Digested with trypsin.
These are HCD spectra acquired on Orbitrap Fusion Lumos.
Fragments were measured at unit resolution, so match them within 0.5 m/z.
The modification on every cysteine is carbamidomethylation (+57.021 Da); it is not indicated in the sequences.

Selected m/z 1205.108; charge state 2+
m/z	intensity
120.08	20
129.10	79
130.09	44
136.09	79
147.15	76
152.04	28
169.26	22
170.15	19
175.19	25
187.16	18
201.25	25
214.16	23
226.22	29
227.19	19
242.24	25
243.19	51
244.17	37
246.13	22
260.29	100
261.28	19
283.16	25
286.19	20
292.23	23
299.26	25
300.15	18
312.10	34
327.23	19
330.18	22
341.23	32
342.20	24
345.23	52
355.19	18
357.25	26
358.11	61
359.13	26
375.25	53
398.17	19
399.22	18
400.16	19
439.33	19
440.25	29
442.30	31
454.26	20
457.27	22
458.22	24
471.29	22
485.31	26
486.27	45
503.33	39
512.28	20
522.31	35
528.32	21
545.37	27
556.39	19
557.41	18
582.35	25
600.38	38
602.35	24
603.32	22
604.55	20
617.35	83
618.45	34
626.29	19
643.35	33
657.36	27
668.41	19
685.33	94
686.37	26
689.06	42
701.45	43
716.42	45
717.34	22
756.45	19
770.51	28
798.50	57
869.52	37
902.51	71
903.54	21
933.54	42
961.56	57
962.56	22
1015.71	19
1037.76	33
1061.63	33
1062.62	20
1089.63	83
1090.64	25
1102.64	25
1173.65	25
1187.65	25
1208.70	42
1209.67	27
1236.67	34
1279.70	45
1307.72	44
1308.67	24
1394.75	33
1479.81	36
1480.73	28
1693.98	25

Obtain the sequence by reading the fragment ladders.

Taking the precursor at m/z 1205.108 with its charge of 2+, we get a neutral mass of 2408.201 Da.

Here is the y series, read from the C-terminus and starting from water plus a proton (19.018):
y1 147.15: +128.13 = K/Q
y2 260.29: +113.14 = L/I
y3 375.25: +114.96 = D
y4 503.33: +128.08 = K/Q
y5 617.35: +114.02 = N
y6 716.42: +99.07 = V
y ion 902.51: +186.09 = a gap (could be W, or A + D, or E + G, or S + V, in either order)
y ion 1015.71: +113.20 = L/I
y ion 1102.64: +86.93 = S
y ion 1173.65: +71.01 = A
Taking the last y ion from MH+ leaves 1235.56 = a gap, left open

b-ion ladder, read starting at the N-terminus, from a single proton (1.007):
b ion 327.23: +326.22 = tentatively Y + Y
b ion 442.30: +115.07 = D
b ion 556.39: +114.09 = N
b ion 685.33: +128.94 = E
b ion 798.50: +113.17 = L/I
b ion 961.56: +163.06 = Y
b ion 1089.63: +128.07 = K/Q
b ion 1236.67: +147.04 = F
b ion 1307.72: +71.05 = A
b ion 1394.75: +87.03 = S
b ion 1693.98: +299.23 = a gap (could be L/I + W, in either order)

Partial sequence: (326.22 Da)DNELY(K/Q)FASL(186.09 Da)VN(K/Q)DL(K/Q). L is written for L/I.

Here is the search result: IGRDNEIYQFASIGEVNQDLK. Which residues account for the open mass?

326.22 = IGR (calculated 326.207)
186.09 = GE (calculated 186.064)
Whole peptide: calculated 2408.197 Da, measured 2408.201.

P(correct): 99%
Peak annotations: 120.08 -> F immonium, 129.10 -> y1-H2O, 136.09 -> Y immonium, 147.15 -> y1, 242.24 -> y2-H2O, 260.29 -> y2, 299.26 -> a3, 327.23 -> b3, 357.25 -> y3-H2O, 375.25 -> y3, 442.30 -> b4, 485.31 -> y4-H2O, 503.33 -> y4, 528.32 -> a5, 556.39 -> b5, 617.35 -> y5, 618.45 -> y5 iso1, 657.36 -> a6, 668.41 -> b6-NH3, 685.33 -> b6, 686.37 -> b6 iso1, 716.42 -> y6, 717.34 -> y6 iso1, 770.51 -> a7, 798.50 -> b7, 902.51 -> y8, 903.54 -> y8 iso1, 933.54 -> a8, 961.56 -> b8, 962.56 -> b8 iso1, 1015.71 -> y9, 1061.63 -> a9, 1089.63 -> b9, 1090.64 -> b9 iso1, 1102.64 -> y10, 1173.65 -> y11, 1236.67 -> b10, 1307.72 -> b11, 1308.67 -> b11 iso1, 1394.75 -> b12, 1693.98 -> b15